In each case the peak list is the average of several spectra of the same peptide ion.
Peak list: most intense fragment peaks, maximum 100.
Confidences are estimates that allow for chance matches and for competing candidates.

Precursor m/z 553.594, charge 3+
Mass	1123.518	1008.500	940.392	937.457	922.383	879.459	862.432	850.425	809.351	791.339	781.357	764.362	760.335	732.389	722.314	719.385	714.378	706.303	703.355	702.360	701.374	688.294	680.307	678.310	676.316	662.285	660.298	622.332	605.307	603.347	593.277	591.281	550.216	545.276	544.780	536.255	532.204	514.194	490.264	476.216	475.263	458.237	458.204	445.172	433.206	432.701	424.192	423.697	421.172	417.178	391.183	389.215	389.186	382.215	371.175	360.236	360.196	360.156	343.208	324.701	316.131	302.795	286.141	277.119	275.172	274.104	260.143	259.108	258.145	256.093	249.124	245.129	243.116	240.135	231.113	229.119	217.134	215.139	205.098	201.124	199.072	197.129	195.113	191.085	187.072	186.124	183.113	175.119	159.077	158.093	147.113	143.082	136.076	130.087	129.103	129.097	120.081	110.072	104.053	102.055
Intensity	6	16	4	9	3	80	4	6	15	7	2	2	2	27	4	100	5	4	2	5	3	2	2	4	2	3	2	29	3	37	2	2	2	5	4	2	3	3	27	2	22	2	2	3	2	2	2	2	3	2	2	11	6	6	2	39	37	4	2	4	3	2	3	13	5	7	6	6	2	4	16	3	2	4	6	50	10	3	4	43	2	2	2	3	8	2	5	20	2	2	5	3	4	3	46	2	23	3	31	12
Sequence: MKEFGESMPFDGKR, 99%
Modified residues: none
Elemental formula: C72H111N19O22S2
Protein: Uncharacterized protein YbaA (ybaA, P0AAQ6)
Residues: 92-105
Protein's organism: Escherichia coli
Residues whose order the peaks leave open: G12-K13
Fragment matches:
imm E	102.055
imm M	104.053
imm F	120.081
y1-NH3	158.093
GE-CO internal	159.077
y1	175.119
GK internal	186.124
GE internal	187.072
FG internal	205.098
PF-CO internal	217.134
KE-H2O internal	240.135
b2-NH3	243.116
PF internal	245.129
EF-CO internal	249.124
GES-H2O internal	256.093
KE internal	258.145
EF-H2O internal	259.108
b2	260.143
GES internal	274.104
EF internal	277.119
SMP internal	316.131
y3-NH3	343.208
PFD internal	360.156
y6++	360.196
y3	360.236
b3-H2O	371.175
b3	389.186
PFDG internal	417.178
FGES internal	421.172
ESMP internal	445.172
y4-NH3	458.237
y4	475.263
b4	536.255
PFDGK internal	545.276
b5	593.277
y5-NH3	605.307
y5	622.332
y6-H2O	701.374
y6-NH3	702.360
y6-NH3 13C	703.355
y6	719.385
b6	722.314
y13++	764.362
a7	781.357
b7-H2O	791.339
b7	809.351
y7	850.425
b8-H2O	922.383
y8	937.457
b8	940.392
y10	1123.518

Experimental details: The sample derives from Escherichia coli. Fragmentation mode: HCD.